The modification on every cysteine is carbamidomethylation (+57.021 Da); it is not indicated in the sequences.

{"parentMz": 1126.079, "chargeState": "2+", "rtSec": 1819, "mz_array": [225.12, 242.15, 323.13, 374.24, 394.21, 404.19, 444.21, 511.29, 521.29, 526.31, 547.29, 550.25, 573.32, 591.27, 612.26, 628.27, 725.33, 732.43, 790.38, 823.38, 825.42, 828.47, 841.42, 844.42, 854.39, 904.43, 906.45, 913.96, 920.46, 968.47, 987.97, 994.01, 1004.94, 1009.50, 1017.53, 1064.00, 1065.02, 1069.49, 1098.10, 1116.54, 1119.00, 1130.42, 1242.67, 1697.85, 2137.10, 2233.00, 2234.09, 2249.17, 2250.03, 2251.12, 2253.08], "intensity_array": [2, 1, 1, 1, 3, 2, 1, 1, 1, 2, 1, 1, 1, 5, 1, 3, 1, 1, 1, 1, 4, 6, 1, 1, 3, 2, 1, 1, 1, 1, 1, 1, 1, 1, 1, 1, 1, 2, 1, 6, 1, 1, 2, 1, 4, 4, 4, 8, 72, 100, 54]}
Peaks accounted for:
828.47 y7
825.42 b8
2137.10 y20
1009.50 b10
ID: NPSLLGQDPSPETSPPICTLK
ID confidence: 0.90
Molecular formula: C97H159N25O34S
Theoretical neutral mass: 2250.1202 Da
Share of listed intensity explained: 5%
Backbone bonds with an ion: 4 of 20
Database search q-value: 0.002
Source protein: DENN domain-containing protein 2B (Dennd2b, Q924W7)
Species: Mus musculus
Precursor neutral mass: 2250.143 Da
Stretches of unproven order: P2-D8, P9-S10, P11-S14, P15-K21

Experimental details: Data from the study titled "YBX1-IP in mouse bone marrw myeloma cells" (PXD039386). Species of origin: Mus musculus. Recorded for this sample: material: bone marrow myeloma cells; treatment: immunoprecipitation with anti-YBX1 antibody; extract: YBX1 immunoprecipitate, in-gel trypsin digest. Enzyme used for proteolysis: trypsin. Acquired on Q Exactive HF with CID.